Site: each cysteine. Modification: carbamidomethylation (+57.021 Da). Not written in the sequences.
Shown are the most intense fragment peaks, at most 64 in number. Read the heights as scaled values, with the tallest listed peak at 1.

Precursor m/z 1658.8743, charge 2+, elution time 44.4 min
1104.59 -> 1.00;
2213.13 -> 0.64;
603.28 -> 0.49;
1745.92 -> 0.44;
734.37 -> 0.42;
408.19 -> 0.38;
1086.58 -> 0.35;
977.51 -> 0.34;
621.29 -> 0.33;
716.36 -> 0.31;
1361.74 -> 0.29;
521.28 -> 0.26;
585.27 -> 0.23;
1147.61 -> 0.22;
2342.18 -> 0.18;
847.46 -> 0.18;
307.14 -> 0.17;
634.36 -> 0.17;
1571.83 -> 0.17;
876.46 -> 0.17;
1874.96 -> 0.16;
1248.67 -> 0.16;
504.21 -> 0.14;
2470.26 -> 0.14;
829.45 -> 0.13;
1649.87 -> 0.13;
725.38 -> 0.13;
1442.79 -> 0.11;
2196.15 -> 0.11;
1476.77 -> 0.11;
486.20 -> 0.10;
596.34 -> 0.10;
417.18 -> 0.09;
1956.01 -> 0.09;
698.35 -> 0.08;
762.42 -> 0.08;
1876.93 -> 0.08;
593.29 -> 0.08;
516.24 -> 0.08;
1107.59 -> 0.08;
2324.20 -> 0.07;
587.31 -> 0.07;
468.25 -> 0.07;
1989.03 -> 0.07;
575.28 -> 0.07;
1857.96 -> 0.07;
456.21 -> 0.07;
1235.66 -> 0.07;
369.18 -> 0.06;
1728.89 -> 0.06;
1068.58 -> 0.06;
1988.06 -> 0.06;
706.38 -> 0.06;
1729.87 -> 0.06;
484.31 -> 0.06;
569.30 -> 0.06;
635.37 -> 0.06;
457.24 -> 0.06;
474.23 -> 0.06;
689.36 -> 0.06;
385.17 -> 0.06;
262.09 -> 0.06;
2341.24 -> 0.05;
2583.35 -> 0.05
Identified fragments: 307.14 y2 +CK | 408.19 y3 +T | 521.28 y4 +I | 634.36 y5 +L | 762.42 y6 +Q | 876.46 y7 +N | 977.51 y8 +T | 1147.61 y10 +GI | 1248.67 y11 +T | 1361.74 y12 +L | 1476.77 y13 +D | 1745.92 y16 +PTA | 1874.96 y17 +E | 2213.13 y20 +PQI | 2342.18 y21 +E | 1235.66 y22++ +K | 621.29 b6 | 734.37 b7 +I | 847.46 b8 +I | 1104.59 b10 +KE | 1442.79 b13 +PQI | 1571.83 b14 +E | 1956.01 b18 | 1728.89 y16-NH3 | 2324.20 y21-H2O | 417.18 b4-H2O | 504.21 b5-H2O | 603.28 b6-H2O | 716.36 b7-H2O | 829.45 b8-H2O | 1086.58 b10-H2O | 593.29 a6 | 706.38 a7 | 1649.87 precursor-H2O++ | 262.09 TC internal | 385.17 PTAD internal | 457.24 ITNQ internal | 468.25 EPQI internal | 484.31 IIKE internal
Peptide candidates:
- EAFSSVIIKEPQIEPTADLTGITNQLITCK: 0.99
Formula: C146H242N36O49S
Theoretical neutral mass: 3315.7272 Da
Cleavages seen: 18 of 29
Observed mass: 3315.734 Da
Order not fixed by the main ion series: E1-V6, P11-I13, P15-A17, G21-I22, C29-K30

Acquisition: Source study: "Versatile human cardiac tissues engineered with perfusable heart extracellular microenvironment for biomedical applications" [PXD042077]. The sample is from Sus scrofa domesticus. Porcine hearts decellularized and processed to ECM hydrogel; bottom-up proteomics digestion; LC-MS/MS on Q Exactive HF. Conditions of this sample: material: decellularized heart extracellular matrix hydrogel. Proteolysis was carried out with trypsin. Instrument and fragmentation method: Q Exactive HF, HCD.